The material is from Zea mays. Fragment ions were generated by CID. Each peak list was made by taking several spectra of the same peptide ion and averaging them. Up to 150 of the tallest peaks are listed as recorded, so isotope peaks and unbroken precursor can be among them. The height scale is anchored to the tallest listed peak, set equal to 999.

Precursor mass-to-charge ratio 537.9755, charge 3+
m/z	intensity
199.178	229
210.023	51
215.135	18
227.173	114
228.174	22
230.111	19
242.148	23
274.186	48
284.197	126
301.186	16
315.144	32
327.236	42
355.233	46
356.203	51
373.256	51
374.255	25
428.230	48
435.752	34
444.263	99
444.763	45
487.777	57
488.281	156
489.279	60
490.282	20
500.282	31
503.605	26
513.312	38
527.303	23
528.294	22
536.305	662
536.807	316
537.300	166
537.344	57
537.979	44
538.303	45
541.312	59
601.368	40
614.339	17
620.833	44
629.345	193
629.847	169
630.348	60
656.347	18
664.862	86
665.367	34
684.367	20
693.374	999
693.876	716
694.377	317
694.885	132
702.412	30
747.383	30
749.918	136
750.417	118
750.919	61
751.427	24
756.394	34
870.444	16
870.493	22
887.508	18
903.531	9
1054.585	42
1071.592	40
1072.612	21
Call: LLGAWPSPFVNRVR
Match confidence: 99%
Could also be: nothing close
Intensity explained: 88%; Backbone bonds with an ion: 8 of 13; Stretches of unproven order: P8-R12, V13-R14
Peak labels:
- y2 +VR, 274.186
- y7, 887.508
- y7 2+, 444.263
- y8 2+ +S, 487.777
- y9 +P, 1071.592
- y9 2+, 536.305
- y10 2+ +W, 629.345
- y11 2+ +A, 664.862
- y12 2+ +G, 693.374
- y13 2+ +L, 749.918
- y13 3+, 500.282
- b2 +LL, 227.173
- b3 +G, 284.197
- b4 +A, 355.233
- b5 +W, 541.312
- y4-NH3, 527.303
- y7-NH3, 870.493
- y7-NH3 2+, 435.752
- y9-NH3, 1054.585
- y10-NH3 2+, 620.833
- y11-NH3 2+, 656.347
- y12-H2O 2+, 684.367
- a2, 199.178
- a4, 327.236
- a5, 513.312
- p 3+, 537.979
- internal LGA, 242.148
- internal GAW, 315.144
- internal LGAW, 428.230
- internal PFVNR, 614.339
- b2 M+1, 228.174
- y7 2+ M+1, 444.763
- y9 2+ M+1, 536.807
- y9 2+ M+2, 537.300
- y10 2+ M+1, 629.847
- y10 2+ M+2, 630.348
- y11 2+ M+1, 665.367
- y12 2+ M+1, 693.876
- y12 2+ M+2, 694.377
- y12 2+ M+3, 694.885
- y13 2+ M+1, 750.417
- y13 2+ M+2, 750.919
- y13 2+ M+3, 751.427
- y9 M+1, 1072.612